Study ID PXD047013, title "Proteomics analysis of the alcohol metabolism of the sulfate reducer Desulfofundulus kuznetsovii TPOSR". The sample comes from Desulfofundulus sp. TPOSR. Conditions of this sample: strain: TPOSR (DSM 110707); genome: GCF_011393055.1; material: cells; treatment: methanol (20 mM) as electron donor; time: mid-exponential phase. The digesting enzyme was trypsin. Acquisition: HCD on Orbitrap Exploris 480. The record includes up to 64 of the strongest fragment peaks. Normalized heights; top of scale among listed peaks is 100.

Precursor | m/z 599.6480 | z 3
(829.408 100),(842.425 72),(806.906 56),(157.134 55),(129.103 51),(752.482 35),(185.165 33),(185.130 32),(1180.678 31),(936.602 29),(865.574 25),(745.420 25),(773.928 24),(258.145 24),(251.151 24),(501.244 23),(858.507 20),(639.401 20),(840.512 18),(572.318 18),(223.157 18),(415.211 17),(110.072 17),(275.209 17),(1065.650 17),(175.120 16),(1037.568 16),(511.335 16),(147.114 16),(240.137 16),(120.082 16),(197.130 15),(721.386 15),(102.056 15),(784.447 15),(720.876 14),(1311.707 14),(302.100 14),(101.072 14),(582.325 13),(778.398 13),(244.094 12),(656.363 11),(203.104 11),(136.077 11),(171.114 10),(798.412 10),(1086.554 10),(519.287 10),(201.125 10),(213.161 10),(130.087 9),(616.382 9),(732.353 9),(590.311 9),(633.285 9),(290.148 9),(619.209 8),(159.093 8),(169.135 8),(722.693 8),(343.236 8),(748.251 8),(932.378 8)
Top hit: IAGDEMDEAIIQHVKK
Estimated probability: 99%
Precursor error: +4.6 ppm | Share of listed intensity explained: 50% | Bond coverage: 14 of 15 | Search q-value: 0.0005
Annotated peaks:
(829.408 100) "n/a",(842.425 72) "y15^2",(806.906 56) "y14^2",(157.134 55) "a2",(129.103 51) "y1-H2O",(752.482 35) "y6",(185.165 33) "n/a",(185.130 32) "b2",(1180.678 31) "y10",(936.602 29) "y8",(865.574 25) "y7",(745.420 25) "n/a",(773.928 24) "n/a",(258.145 24) "n/a",(251.151 24) "n/a",(501.244 23) "n/a",(858.507 20) "n/a",(639.401 20) "y5",(840.512 18) "n/a",(572.318 18) "n/a",(223.157 18) "n/a",(415.211 17) "n/a",(110.072 17) "immonium H",(275.209 17) "y2",(1065.650 17) "y9",(175.120 16) "n/a",(1037.568 16) "n/a",(511.335 16) "y4",(147.114 16) "y1",(240.137 16) "n/a",(120.082 16) "n/a",(197.130 15) "n/a",(721.386 15) "n/a",(102.056 15) "immonium E",(784.447 15) "n/a",(720.876 14) "y12^2",(1311.707 14) "y11",(302.100 14) "internal GDE",(101.072 14) "immonium Q",(582.325 13) "y10-NH3^2",(778.398 13) "y13^2",(244.094 12) "internal AGD",(656.363 11) "y11^2",(203.104 11) "n/a",(136.077 11) "n/a",(171.114 10) "n/a",(798.412 10) "n/a",(1086.554 10) "n/a",(519.287 10) "n/a",(201.125 10) "n/a",(213.161 10) "n/a",(130.087 9) "y1-NH3",(616.382 9) "n/a",(732.353 9) "n/a",(590.311 9) "n/a",(633.285 9) "n/a",(290.148 9) "n/a",(619.209 8) "n/a",(159.093 8) "n/a",(169.135 8) "n/a",(722.693 8) "n/a",(343.236 8) "n/a",(748.251 8) "n/a",(932.378 8) "b9"